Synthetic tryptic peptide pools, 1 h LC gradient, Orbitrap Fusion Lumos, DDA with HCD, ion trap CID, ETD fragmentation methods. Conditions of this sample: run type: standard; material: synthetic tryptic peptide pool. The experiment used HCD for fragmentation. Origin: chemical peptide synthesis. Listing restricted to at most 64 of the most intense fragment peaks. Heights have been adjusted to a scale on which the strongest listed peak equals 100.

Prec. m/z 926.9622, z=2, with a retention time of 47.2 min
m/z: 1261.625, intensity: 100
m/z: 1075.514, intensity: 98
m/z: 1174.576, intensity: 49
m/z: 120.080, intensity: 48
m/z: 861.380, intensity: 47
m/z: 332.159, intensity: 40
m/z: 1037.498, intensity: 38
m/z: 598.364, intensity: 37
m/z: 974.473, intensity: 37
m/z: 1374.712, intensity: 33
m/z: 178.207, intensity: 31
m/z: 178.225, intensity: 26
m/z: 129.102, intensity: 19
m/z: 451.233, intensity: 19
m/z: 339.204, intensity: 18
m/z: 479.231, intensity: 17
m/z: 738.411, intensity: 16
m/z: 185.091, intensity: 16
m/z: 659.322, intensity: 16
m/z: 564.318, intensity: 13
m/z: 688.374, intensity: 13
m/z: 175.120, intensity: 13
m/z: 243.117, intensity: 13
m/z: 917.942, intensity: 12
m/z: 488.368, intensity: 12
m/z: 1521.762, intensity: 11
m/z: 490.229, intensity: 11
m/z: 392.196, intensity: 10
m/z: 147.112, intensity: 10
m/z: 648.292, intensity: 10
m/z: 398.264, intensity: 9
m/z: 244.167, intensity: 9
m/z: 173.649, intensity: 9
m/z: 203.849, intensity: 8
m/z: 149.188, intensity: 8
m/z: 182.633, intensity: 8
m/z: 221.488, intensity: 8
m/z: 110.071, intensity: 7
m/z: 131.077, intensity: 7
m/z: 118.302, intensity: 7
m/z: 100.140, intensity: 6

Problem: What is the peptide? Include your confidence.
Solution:
1. SPFFLSVTLSDQNNQR (confidence 99%)

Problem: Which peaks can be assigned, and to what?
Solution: Imm-F at 120.080, y1 at 175.120, b2 at 185.091, b3 at 332.159, int. PFF at 392.196, a4 at 451.233, b4 at 479.231, y5 at 659.322, y7 at 861.380, prec-H2O²⁺ at 917.942, y8 at 974.473, y9 at 1075.514, y10 at 1174.576, y11 at 1261.625, y12 at 1374.712, y13 at 1521.762

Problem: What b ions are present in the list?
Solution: b2, b3 and b4.